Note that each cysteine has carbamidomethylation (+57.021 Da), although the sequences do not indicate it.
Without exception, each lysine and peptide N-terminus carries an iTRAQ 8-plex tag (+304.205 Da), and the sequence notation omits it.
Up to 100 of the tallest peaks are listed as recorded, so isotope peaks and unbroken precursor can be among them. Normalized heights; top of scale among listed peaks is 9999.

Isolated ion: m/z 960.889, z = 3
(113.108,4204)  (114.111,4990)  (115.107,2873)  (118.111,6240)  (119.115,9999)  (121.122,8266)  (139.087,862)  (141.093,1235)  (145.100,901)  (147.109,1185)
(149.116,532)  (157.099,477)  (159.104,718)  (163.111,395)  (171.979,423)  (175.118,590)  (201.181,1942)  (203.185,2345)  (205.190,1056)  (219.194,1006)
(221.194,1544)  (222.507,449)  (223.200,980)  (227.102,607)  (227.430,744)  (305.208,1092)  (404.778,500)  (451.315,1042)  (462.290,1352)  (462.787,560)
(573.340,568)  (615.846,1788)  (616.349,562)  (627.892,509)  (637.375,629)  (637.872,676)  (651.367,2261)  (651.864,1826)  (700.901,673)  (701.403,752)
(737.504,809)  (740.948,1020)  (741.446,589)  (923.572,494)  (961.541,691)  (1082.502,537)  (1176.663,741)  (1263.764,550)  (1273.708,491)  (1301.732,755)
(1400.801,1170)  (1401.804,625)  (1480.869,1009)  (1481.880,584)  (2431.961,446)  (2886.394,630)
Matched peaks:
* 119.115 = tag reporter
* 121.122 = tag reporter
* 118.111 = tag reporter
* 114.111 = tag reporter
* 113.108 = tag reporter
* 115.107 = tag reporter
* 651.367 = b7++
* 651.864 = b7++ M+1
* 615.846 = b6++
* 462.290 = b3++
* 1400.801 = b8
* 451.315 = y1
* 740.948 = y7++
* 1480.869 = y7
* 737.504 = b1
* 1301.732 = b7
* 701.403 = b8++ M+1
* 700.901 = b8++
* 1401.804 = b8 M+1
* 741.446 = y7++ M+1
* 1481.880 = y7 M+1
* 616.349 = b6++ M+1
* 462.787 = b3++ M+1
* 627.892 = y5++
* 404.778 = b2++
* 923.572 = b3
First choice: KADSYGAVPELKEEK 99%
Mods: only the fixed ones
Formula: C101[13C]28H214N30[15N]4O38
Theoretical neutral mass: 2879.6679 Da
Share of listed intensity explained: 69%
Neutral mass: 2879.645 Da
Stretches of unproven order: S4-G6, P9-E10, L11-E14

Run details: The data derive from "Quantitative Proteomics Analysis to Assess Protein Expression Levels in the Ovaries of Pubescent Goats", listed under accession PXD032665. In terms of species, the sample is from Capra hircus. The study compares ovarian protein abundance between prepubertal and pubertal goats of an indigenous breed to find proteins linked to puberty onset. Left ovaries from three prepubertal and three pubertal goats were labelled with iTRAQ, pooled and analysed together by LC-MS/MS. Ovarian proteins extracted, trypsin digested, iTRAQ labelled and pooled; Easy-nLC 1200 C18 nano-LC (60 min gradient) coupled to Orbitrap Exploris 480, nano-ESI positive, data-dependent acquisition with HCD. Experimental condition: strain: Anhui white goat; material: ovary; itraq mix: prepubertal and pubertal ovaries. The peptides result from digestion with trypsin.